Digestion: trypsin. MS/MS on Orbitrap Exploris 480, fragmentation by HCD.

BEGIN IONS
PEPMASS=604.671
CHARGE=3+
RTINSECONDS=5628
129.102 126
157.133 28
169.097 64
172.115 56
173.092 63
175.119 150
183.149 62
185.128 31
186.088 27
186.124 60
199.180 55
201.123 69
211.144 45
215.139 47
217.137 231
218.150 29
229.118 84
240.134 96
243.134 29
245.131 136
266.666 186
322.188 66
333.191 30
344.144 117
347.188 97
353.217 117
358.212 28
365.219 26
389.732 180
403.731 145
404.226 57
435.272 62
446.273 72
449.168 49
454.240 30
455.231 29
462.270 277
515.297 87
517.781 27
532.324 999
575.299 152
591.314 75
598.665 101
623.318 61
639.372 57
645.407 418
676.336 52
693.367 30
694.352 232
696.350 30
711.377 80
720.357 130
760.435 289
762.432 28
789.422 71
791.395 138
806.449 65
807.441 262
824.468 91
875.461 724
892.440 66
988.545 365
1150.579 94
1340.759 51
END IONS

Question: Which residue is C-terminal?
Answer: Arginine, written R.

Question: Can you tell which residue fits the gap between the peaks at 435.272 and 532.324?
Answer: The separation is 97.052, consistent with proline (P) at residue mass 97.053.

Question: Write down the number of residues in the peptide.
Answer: 17 residues.

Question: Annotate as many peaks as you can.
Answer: 175.119: y1; 322.188: y2; 435.272: y3; 532.324: y4; 266.666: y4++; 645.407: y5; 760.435: y6; 875.461: y7; 988.545: y8; 1340.759: y12; 186.088: b2; 711.377: b8; 824.468: b9; 515.297: y4-NH3; 454.240: b5-H2O; 623.318: b7-NH3; 693.367: b8-H2O; 694.352: b8-NH3; 347.188: b8-H2O++; 806.449: b9-H2O; 807.441: b9-NH3; 403.731: b9-H2O++; 404.226: b9-NH3++; 517.781: b11-H2O++; 1150.579: b12-NH3; 575.299: b12-H2O++; 598.665: p-H2O+++; 157.133: int AL-CO; 169.097: int PA; 183.149: int LP-CO; 185.128: int AL; 186.124: int GK; 201.123: int LD-CO; 211.144: int LP; 229.118: int LD; 240.134: int PAA; 344.144: int LDD; 353.217: int PAAL; 358.212: int PLF

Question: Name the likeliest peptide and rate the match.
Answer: QGTGKPAALLDDLPLFR
Conf.: 0.99